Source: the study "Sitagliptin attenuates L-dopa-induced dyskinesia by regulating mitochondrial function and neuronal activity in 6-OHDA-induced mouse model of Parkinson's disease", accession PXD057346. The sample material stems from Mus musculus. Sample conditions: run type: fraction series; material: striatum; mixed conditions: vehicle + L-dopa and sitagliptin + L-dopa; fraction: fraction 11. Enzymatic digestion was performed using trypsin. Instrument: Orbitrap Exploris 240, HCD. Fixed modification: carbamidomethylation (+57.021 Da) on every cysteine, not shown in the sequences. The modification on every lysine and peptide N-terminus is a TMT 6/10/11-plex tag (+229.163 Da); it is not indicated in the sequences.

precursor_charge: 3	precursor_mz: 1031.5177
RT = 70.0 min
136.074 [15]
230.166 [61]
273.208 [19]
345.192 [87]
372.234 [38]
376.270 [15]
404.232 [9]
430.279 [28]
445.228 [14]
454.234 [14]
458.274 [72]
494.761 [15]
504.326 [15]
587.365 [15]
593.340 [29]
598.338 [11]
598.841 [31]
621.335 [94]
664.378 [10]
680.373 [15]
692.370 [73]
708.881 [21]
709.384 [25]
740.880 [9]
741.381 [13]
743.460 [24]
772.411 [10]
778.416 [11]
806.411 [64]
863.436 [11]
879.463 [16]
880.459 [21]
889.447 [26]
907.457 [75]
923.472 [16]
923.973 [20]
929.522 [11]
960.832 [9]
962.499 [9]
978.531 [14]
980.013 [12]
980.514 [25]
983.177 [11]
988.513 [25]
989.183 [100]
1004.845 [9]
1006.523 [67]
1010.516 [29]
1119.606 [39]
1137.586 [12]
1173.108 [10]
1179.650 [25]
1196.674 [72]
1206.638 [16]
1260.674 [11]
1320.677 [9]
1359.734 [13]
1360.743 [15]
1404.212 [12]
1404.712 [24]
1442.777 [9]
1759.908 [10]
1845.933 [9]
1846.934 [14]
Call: DLYANTVLSGGTTM[+15.9949]YPGIADRM[+15.9949]QK
Estimated probability: 0.50
Other possibilities: DLYANTVLSGGTTM[+15.9949]YPGLADRM[+15.9949]QK 0.50
I/L variants: identical fragment masses.
Precursor neutral mass: 3091.531 Da
Ions assigned, assuming the first: 136.074: immonium Y, 230.166: whole tag, 345.192: b1, 372.234: y4-CH4SO²⁺, 376.270: y1, 404.232: y4²⁺, 430.279: a2, 458.274: b2, 504.326: y2, 587.365: y3-CH4SO, 593.340: a3, 621.335: b3, 664.378: a4, 692.370: b4, 743.460: y4-CH4SO, 778.416: a5, 806.411: b5, 879.463: a6, 889.447: b6-H2O, 907.457: b6, 929.522: y6-CH4SO, 978.531: a7, 988.513: b7-H2O, 1006.523: b7, 1119.606: b8, 1196.674: y9-CH4SO, 1206.638: b9, 1260.674: y9, 1320.677: b11, 1359.734: y10-CH4SO, 1360.743: y10-CH4SO+i